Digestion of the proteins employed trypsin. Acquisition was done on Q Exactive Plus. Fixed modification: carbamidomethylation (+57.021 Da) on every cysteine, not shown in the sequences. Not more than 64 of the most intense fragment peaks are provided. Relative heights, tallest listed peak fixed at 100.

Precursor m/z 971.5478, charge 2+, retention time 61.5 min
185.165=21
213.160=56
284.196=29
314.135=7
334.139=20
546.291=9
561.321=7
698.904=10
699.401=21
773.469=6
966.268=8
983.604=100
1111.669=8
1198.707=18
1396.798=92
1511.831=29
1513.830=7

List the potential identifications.
VLAFDPTSQPIVLCLLR (confidence 99%)

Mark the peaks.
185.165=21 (a2)
213.160=56 (b2)
284.196=29 (b3)
314.135=7 (internal DPT)
334.139=20 (internal AFD)
546.291=9 (b5)
561.321=7 (y4)
698.904=10 (y12^2)
699.401=21 (?)
773.469=6 (y6)
966.268=8 (?)
983.604=100 (y8)
1111.669=8 (y9)
1198.707=18 (y10)
1396.798=92 (y12)
1511.831=29 (y13)
1513.830=7 (?)

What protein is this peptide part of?
Exportin-5 (NEZAVI_LOCUS1233, A0A9P0E1E7), residues 997 to 1013.

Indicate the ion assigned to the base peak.
Identity of m/z 983.604: y8 - the last 8 residues (PIVLCLLR), charge 1+.

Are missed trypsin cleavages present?
No missed sites.

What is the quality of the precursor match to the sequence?
Taking 971.5452 as the calculated m/z, the error equals +2.7 ppm.